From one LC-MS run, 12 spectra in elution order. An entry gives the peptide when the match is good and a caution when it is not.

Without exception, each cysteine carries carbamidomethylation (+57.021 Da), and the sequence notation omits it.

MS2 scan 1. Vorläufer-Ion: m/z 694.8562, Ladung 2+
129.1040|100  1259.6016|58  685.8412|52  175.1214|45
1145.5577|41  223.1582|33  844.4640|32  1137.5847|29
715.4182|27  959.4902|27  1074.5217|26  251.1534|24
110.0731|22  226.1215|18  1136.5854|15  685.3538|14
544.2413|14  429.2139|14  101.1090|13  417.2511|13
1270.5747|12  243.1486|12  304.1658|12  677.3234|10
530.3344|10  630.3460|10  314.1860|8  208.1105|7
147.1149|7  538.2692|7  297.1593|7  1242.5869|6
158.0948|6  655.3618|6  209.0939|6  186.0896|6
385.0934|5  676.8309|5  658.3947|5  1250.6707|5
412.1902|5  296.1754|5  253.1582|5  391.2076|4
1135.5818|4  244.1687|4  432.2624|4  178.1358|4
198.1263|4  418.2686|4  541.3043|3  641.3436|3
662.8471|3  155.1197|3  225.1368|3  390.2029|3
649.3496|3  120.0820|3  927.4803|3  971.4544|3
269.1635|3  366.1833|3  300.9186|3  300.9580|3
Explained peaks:
* 175.1214 = y1
* 304.1658 = y2
* 417.2511 = y3
* 530.3344 = y4
* 658.3947 = y5
* 715.4182 = y6
* 844.4640 = y7
* 959.4902 = y8
* 1074.5217 = y9
* 1145.5577 = y10
* 1259.6016 = y11
* 243.1486 = b2
* 314.1860 = b3
* 429.2139 = b4
* 544.2413 = b5
* 971.4544 = b9
* 158.0948 = y1-NH3
* 225.1368 = b2-H2O
* 226.1215 = b2-NH3
* 296.1754 = b3-H2O
* 297.1593 = b3-NH3
* 412.1902 = b4-NH3
* 101.1090 = a1
* 685.3538 = precursor-H2O²⁺
* 685.8412 = precursor-NH3²⁺
* 186.0896 = internal-NA
Peptide matches:
1) KNADDEGQLLER isolated at M+1 (confidence 99%)

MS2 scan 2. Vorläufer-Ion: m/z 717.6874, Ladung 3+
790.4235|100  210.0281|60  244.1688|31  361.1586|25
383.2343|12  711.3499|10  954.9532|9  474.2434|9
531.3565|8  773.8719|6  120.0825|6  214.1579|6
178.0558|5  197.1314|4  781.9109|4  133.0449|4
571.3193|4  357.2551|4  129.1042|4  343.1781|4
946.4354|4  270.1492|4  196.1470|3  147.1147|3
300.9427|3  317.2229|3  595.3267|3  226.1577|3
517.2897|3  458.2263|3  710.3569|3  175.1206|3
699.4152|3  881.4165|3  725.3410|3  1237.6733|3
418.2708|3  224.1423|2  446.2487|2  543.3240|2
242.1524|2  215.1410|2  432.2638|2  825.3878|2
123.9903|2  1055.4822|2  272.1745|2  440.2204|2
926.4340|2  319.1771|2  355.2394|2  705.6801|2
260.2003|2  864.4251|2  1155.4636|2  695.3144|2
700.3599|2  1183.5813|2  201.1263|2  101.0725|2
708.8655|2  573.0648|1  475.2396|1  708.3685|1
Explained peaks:
* 175.1206 = y1
* 319.1771 = y3
* 432.2638 = y4
* 595.3267 = y5
* 710.3569 = y6
* 825.3878 = y7
* 926.4340 = y8
* 1055.4822 = y9
* 1183.5813 = y10
* 725.3410 = y12²⁺
* 773.8719 = y13²⁺
* 881.4165 = y15²⁺
* 954.9532 = y16²⁺
* 242.1524 = b2
* 946.4354 = y16-NH3²⁺
* 224.1423 = b2-H2O
* 475.2396 = b8-H2O²⁺
* 101.0725 = a1
* 214.1579 = a2
* 711.3499 = precursor-H2O³⁺
* 120.0825 = imm. F
Peptide matches:
1) QIFTNPHEKETDDYISGR isolated at M+1 (confidence 99%)

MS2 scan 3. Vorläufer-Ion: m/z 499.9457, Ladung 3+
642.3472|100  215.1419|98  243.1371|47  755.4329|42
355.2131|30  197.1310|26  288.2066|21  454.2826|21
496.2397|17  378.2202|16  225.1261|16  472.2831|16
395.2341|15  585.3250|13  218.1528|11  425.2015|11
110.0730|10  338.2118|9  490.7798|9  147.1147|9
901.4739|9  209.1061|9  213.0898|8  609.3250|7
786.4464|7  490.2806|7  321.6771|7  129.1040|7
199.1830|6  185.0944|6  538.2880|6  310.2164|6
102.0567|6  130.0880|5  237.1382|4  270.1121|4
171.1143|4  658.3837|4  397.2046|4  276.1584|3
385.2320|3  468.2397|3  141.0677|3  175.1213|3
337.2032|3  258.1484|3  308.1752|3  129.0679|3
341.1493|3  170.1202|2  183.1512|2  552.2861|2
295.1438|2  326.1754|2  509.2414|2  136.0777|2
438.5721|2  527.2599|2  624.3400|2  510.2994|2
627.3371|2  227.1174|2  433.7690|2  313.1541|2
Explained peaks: no assignments
Peptide matches: not identified

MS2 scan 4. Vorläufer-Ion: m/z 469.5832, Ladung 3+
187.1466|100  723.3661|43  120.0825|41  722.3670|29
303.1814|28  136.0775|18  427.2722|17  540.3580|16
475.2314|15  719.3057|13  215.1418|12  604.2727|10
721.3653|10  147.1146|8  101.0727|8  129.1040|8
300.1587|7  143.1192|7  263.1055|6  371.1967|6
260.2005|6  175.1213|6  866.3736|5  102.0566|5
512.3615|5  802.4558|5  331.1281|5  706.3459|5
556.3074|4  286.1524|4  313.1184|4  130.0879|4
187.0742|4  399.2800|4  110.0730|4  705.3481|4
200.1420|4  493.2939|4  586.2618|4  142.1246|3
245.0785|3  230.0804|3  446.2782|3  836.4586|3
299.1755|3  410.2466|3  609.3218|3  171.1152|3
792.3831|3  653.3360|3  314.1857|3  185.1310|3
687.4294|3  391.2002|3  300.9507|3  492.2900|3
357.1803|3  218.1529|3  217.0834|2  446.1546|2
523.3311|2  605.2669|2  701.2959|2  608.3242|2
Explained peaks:
* 175.1213 = y1
* 303.1814 = y2
* 475.2314 = y4
* 604.2727 = y5
* 719.3057 = y6
* 866.3736 = y7
* 314.1857 = b3
* 427.2722 = b4
* 540.3580 = b5
* 687.4294 = b6
* 802.4558 = b7
* 286.1524 = y2-NH3
* 586.2618 = y5-H2O
* 701.2959 = y6-H2O
* 410.2466 = b4-NH3
* 523.3311 = b5-NH3
* 512.3615 = a5
* 299.1755 = internal-GQI
* 101.0727 = imm. Q
* 102.0566 = imm. E
* 120.0825 = imm. F
Peptide matches:
1) KGQILFDEGDQR isolated at M+1 (confidence 99%)

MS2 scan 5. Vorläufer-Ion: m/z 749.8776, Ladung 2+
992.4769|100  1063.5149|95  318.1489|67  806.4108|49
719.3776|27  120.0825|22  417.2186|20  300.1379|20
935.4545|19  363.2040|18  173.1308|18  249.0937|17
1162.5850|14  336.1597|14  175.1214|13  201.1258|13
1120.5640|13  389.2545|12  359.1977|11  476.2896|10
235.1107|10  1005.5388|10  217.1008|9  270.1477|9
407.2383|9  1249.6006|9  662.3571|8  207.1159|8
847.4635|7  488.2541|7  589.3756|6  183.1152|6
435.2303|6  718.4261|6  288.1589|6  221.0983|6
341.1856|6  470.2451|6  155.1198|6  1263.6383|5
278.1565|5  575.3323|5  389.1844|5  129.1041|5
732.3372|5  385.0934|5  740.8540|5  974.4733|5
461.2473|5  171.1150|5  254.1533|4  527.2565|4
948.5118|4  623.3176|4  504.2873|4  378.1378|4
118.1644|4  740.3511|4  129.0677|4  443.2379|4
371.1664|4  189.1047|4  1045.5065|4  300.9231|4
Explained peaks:
* 175.1214 = y1
* 389.2545 = y3
* 504.2873 = y4
* 662.3571 = y6
* 719.3776 = y7
* 806.4108 = y8
* 935.4545 = y9
* 992.4769 = y10
* 1063.5149 = y11
* 1162.5850 = y12
* 1263.6383 = y13
* 235.1107 = b2
* 336.1597 = b3
* 435.2303 = b4
* 974.4733 = y10-H2O
* 1045.5065 = y11-H2O
* 623.3176 = y13-H2O²⁺
* 217.1008 = b2-H2O
* 318.1489 = b3-H2O
* 417.2186 = b4-H2O
* 488.2541 = b5-H2O
* 207.1159 = a2
* 740.8540 = precursor-NH3²⁺
* 129.0677 = internal-AG
* 171.1150 = internal-VA
* 173.1308 = internal-TV-CO
* 183.1152 = internal-TV-H2O
* 201.1258 = internal-TV
* 270.1477 = internal-STV-H2O
* 288.1589 = internal-STV
* 359.1977 = internal-STVA
* 120.0825 = imm. F
Peptide matches:
1) FSTVAGESGSADTLR isolated at M+1 (confidence 99%)

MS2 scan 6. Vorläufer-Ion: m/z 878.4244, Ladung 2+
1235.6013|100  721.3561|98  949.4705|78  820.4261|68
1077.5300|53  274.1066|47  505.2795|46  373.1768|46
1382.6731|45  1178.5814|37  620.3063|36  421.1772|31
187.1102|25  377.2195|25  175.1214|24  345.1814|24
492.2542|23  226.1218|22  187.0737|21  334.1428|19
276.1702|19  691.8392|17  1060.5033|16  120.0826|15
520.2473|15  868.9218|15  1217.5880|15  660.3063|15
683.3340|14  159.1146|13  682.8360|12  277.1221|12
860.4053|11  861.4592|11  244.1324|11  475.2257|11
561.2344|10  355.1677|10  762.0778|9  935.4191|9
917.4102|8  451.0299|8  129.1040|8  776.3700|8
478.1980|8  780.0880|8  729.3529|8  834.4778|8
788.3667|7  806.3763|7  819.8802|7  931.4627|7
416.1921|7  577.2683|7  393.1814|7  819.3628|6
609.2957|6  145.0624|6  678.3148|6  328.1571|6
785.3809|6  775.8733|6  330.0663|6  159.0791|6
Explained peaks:
* 175.1214 = y1
* 276.1702 = y2
* 377.2195 = y3
* 505.2795 = y4
* 620.3063 = y5
* 721.3561 = y6
* 820.4261 = y7
* 949.4705 = y8
* 1077.5300 = y9
* 1178.5814 = y10
* 1235.6013 = y11
* 1382.6731 = y12
* 691.8392 = y12²⁺
* 187.1102 = b2
* 244.1324 = b3
* 373.1768 = b4
* 520.2473 = b5
* 577.2683 = b6
* 678.3148 = b7
* 806.3763 = b8
* 935.4191 = b9
* 931.4627 = y8-H2O
* 1060.5033 = y9-NH3
* 1217.5880 = y11-H2O
* 609.2957 = y11-H2O²⁺
* 682.8360 = y12-H2O²⁺
* 775.8733 = y14-H2O²⁺
* 819.8802 = y15-NH3²⁺
* 226.1218 = b3-H2O
* 355.1677 = b4-H2O
* 660.3063 = b7-H2O
* 788.3667 = b8-H2O
* 917.4102 = b9-H2O
* 159.1146 = a2
* 345.1814 = a4
* 492.2542 = a5
* 868.9218 = precursor-H2O²⁺
* 145.0624 = internal-SG
* 159.0791 = internal-GT
* 187.0737 = internal-GE
* 274.1066 = internal-SGE
* 277.1221 = internal-EF
* 334.1428 = internal-GEF
* 421.1772 = internal-SGEF
* 120.0826 = imm. F
* 683.3340 = y12-H2O²⁺ 13C
* 776.3700 = y14-H2O²⁺ 13C
Peptide matches:
1) VSGEFGTQEVTDQTTR isolated at M+1 (confidence 99%)

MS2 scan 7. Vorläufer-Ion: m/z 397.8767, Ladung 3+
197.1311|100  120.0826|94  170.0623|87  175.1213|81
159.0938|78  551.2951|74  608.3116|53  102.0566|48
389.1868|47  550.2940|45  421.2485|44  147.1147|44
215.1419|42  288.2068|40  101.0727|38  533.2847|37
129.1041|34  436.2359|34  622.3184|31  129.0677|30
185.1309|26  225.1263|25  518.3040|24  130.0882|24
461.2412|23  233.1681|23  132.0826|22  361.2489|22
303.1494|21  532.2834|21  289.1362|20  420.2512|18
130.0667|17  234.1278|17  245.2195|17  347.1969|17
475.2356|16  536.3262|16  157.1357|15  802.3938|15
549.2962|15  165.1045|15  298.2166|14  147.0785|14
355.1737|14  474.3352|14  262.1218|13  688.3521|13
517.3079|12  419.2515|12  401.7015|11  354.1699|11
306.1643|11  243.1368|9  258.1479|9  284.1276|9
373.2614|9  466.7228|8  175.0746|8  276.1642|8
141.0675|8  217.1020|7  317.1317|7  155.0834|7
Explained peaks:
* 147.1147 = y1
* 688.3521 = y6
* 802.3938 = y7
* 401.7015 = y7²⁺
* 475.2356 = y8²⁺
* 129.0677 = b2
* 129.1041 = y1-H2O
* 130.0882 = y1-NH3
* 466.7228 = y8-NH3²⁺
* 101.0727 = a2
* 102.0566 = imm. E
* 120.0826 = imm. F
Peptide matches:
1) GALFNGHEFAK isolated at M+1 (confidence 85%)

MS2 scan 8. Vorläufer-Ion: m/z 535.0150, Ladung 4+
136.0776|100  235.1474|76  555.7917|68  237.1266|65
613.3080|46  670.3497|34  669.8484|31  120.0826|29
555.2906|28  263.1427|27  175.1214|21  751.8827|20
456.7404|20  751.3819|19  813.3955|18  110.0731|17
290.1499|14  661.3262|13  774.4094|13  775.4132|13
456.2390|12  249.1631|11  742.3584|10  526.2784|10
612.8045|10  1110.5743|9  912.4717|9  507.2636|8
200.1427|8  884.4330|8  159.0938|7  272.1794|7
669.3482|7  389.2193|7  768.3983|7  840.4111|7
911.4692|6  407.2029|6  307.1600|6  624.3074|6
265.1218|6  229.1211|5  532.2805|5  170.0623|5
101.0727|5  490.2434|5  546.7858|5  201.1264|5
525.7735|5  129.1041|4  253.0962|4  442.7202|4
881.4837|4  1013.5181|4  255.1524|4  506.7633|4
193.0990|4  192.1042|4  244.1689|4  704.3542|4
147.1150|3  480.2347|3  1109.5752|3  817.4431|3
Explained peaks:
* 175.1214 = y1
* 290.1499 = y2
* 389.2193 = y3
* 526.2784 = y4
* 613.3080 = y5
* 307.1600 = y5²⁺
* 742.3584 = y6
* 813.3955 = y7
* 407.2029 = y7²⁺
* 884.4330 = y8
* 442.7202 = y8²⁺
* 624.3074 = y16³⁺
* 265.1218 = b2
* 237.1266 = a2
* 110.0731 = imm. H
* 120.0826 = imm. F
* 136.0776 = imm. Y
Peptide matches:
1) TYNIDHFVNFAAESHVDR isolated at M+2 (confidence 95%)

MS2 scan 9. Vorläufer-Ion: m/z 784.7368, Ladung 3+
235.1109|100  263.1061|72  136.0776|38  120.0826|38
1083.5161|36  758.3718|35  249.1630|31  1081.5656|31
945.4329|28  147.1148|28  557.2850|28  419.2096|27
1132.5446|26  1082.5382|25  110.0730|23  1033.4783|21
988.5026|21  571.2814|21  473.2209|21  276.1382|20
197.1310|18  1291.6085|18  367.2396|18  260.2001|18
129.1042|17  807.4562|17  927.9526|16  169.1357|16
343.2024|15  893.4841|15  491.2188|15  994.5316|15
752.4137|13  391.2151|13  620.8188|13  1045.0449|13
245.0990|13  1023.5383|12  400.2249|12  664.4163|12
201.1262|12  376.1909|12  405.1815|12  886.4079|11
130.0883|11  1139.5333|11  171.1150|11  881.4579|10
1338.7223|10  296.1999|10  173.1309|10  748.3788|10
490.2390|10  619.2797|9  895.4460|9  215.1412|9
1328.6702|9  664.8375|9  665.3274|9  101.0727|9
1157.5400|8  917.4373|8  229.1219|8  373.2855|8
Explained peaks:
* 147.1148 = y1
* 260.2001 = y2
* 373.2855 = y3
* 664.4163 = y5
* 893.4841 = y7
* 994.5316 = y8
* 1081.5656 = y9
* 881.4579 = y16²⁺
* 988.5026 = y18²⁺
* 1045.0449 = y19²⁺
* 263.1061 = b2
* 376.1909 = b3
* 491.2188 = b4
* 1157.5400 = b11
* 129.1042 = y1-H2O
* 130.0883 = y1-NH3
* 1139.5333 = b11-H2O
* 235.1109 = a2
* 171.1150 = internal-VA
* 173.1309 = internal-SI-CO
* 201.1262 = internal-SI
* 229.1219 = internal-ID
* 101.0727 = imm. Q
* 110.0730 = imm. H
* 120.0826 = imm. F
* 136.0776 = imm. Y
Peptide matches:
1) DFIDVASHQGSISTNDYQIIK isolated at M+1 (confidence 99%)

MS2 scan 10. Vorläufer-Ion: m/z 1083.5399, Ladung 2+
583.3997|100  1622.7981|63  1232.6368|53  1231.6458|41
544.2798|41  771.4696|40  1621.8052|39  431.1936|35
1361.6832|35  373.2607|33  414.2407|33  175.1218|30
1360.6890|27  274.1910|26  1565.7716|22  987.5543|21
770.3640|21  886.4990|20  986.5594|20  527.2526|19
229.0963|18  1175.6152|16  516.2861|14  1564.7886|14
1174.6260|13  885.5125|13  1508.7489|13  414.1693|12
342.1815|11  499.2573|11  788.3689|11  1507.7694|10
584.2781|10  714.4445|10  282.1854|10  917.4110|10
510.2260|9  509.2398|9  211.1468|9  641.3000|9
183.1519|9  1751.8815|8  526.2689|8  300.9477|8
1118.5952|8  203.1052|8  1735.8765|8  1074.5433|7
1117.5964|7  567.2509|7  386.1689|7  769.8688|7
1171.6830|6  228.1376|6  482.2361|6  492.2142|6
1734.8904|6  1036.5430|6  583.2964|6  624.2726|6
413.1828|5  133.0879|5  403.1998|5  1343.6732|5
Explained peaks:
* 175.1218 = y1
* 274.1910 = y2
* 373.2607 = y3
* 583.3997 = y5
* 714.4445 = y6
* 771.4696 = y7
* 885.5125 = y8
* 986.5594 = y9
* 1117.5964 = y10
* 1174.6260 = y11
* 1231.6458 = y12
* 1360.6890 = y13
* 1507.7694 = y14
* 1564.7886 = y15
* 1621.8052 = y16
* 1734.8904 = y17
* 203.1052 = b2
* 431.1936 = b4
* 544.2798 = b5
* 1343.6732 = y13-NH3
* 413.1828 = b4-H2O
* 414.1693 = b4-NH3
* 526.2689 = b5-H2O
* 527.2526 = b5-NH3
* 583.2964 = b6-H2O
* 584.2781 = b6-NH3
* 641.3000 = b7-NH3
* 788.3689 = b8-NH3
* 917.4110 = b9-NH3
* 403.1998 = a4
* 516.2861 = a5
* 183.1519 = internal-PI-CO
* 211.1468 = internal-PI
* 228.1376 = internal-NL
* 229.0963 = internal-NN
* 342.1815 = internal-NNL
* 987.5543 = y9 13C
* 1118.5952 = y10 13C
* 1361.6832 = y13 13C
* 1622.7981 = y16 13C
Peptide matches:
1) TTNNLGGFEGGMTNGMPIVVR isolated at M+1 (confidence 90%)
2) TTNNLGGFEGGMTN[Deamidated]GMPIVVR (confidence 10%)

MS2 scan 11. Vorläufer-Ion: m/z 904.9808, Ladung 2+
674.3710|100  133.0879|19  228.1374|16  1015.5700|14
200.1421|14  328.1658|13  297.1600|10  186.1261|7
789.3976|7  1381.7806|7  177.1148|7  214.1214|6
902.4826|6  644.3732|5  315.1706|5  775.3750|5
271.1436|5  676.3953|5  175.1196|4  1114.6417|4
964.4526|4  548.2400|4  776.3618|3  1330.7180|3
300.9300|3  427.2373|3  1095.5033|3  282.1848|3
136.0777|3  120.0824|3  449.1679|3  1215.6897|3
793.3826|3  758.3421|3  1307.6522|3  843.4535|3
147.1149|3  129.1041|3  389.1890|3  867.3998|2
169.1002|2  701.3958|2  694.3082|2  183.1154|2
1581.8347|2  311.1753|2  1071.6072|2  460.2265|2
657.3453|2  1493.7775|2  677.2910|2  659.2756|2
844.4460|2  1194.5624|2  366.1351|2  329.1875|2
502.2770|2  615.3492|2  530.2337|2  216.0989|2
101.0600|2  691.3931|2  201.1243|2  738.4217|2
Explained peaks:
* 175.1196 = y1
* 674.3710 = y6
* 789.3976 = y7
* 902.4826 = y8
* 1015.5700 = y9
* 1114.6417 = y10
* 1215.6897 = y11
* 1330.7180 = y12
* 1493.7775 = y13
* 228.1374 = b2
* 315.1706 = b3
* 694.3082 = b6
* 793.3826 = b7
* 657.3453 = y6-NH3
* 297.1600 = b3-H2O
* 460.2265 = b4-H2O
* 677.2910 = b6-NH3
* 775.3750 = b7-H2O
* 776.3618 = b7-NH3
* 200.1421 = a2
* 183.1154 = internal-LS-H2O
* 201.1243 = internal-LS
* 366.1351 = internal-SYD
* 120.0824 = imm. F
* 136.0777 = imm. Y
Peptide matches:
1) NLSYDTVIIDPPSFAR isolated at M+1 (confidence 99%)

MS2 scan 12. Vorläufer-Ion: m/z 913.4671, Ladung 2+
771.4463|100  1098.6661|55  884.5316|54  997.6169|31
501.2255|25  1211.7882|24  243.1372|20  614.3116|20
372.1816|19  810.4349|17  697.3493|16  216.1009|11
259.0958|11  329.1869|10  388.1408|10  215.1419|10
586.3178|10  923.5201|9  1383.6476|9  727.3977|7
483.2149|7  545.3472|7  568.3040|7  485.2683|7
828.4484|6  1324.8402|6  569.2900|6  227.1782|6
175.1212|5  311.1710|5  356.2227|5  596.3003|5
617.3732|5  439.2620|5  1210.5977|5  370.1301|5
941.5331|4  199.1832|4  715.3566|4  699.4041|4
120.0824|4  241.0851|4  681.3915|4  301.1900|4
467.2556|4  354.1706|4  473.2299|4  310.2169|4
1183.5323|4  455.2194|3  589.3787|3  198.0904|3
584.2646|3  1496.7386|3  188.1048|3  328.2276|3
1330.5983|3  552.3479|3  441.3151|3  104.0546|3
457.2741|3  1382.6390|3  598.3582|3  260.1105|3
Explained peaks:
* 1210.5977 = y10
* 1382.6390 = y12
* 216.1009 = b2
* 329.1869 = b3
* 198.0904 = b2-H2O
* 311.1710 = b3-H2O
* 188.1048 = a2
* 301.1900 = a3
* 120.0824 = imm. F
* 1383.6476 = y12 13C
Peptide matches:
1) NTLLGDPTSFFYSFSK isolated at M+2 (confidence 35%)

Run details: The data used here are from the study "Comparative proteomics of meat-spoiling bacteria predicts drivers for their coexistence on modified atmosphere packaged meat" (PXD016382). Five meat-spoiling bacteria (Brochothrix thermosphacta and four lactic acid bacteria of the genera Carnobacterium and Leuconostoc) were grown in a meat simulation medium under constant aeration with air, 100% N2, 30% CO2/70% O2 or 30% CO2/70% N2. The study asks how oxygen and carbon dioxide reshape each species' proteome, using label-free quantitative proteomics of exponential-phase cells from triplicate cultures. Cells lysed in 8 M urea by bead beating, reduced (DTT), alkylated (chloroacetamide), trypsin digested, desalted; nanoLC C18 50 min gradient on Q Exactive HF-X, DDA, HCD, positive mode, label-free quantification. Recorded for this sample: material: bacterial cells; medium: meat simulation medium; time: exponential growth phase. Digestion enzyme: trypsin. These are HCD spectra acquired on Q Exactive HF-X.